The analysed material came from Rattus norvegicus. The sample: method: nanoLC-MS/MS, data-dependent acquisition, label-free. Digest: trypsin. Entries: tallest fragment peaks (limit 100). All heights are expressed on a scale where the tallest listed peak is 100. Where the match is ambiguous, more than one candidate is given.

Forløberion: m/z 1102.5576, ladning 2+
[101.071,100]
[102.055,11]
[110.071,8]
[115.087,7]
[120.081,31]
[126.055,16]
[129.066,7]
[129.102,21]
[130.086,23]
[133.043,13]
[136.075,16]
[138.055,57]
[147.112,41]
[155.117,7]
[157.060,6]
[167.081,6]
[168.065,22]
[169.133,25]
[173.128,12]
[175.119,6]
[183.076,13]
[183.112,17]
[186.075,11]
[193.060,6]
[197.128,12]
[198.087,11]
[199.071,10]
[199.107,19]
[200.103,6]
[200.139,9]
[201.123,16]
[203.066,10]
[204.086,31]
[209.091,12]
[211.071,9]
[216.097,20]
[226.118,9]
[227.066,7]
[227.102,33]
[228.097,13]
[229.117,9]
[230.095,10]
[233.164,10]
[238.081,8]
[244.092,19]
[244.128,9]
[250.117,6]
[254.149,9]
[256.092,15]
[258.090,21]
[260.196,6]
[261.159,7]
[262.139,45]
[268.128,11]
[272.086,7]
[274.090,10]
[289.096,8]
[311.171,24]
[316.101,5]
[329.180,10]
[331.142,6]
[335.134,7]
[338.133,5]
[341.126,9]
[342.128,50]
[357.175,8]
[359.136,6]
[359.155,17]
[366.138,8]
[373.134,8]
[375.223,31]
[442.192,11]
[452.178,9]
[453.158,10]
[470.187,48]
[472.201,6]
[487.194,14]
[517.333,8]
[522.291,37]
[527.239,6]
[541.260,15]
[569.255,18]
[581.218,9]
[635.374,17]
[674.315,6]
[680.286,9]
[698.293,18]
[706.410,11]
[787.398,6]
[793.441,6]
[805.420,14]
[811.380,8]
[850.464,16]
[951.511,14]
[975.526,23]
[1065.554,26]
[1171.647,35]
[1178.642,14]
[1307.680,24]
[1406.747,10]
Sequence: LSQPEDQVEINTGSALFIDK - 99%
Chemical formula: C96H154N24O35
Precursor mass error: -0.1 ppm
Matched intensity: 49%
Bonds covered: 15 of 19
From protein: Serine protease inhibitor A3L (Serpina3l, P05544)
Protein's organism: Rattus norvegicus
Measured neutral mass: 2203.101 Da
Residues whose order the peaks leave open: L1-S2, P4-Q7
Fragment assignments:
y1 +K 147.112
y2 +D 262.139
y3 +I 375.223
y4 +F 522.291
y5 +L 635.374
y6 +A 706.410
y7 +S 793.441
y8 +G 850.464
y9 +T 951.511
y10 +N 1065.554
y11 +I 1178.642
y12 +E 1307.680
y13 +V 1406.747
b2 +LS 201.123
b3 +Q 329.180
y1-H2O 129.102
y1-NH3 130.086
y2-H2O 244.128
b2-H2O 183.112
b3-H2O 311.171
a2 173.128
int GSA-H2O 198.087
int GSA 216.097
int PED 342.128
int QVE 357.175
int EDQ 373.134
int SQPE 442.192
int QPED 470.187
int EDQV 472.201
int PEDQV 569.255
int PEDQVE 698.293
imm. Q 101.071
imm. E 102.055
imm. F 120.081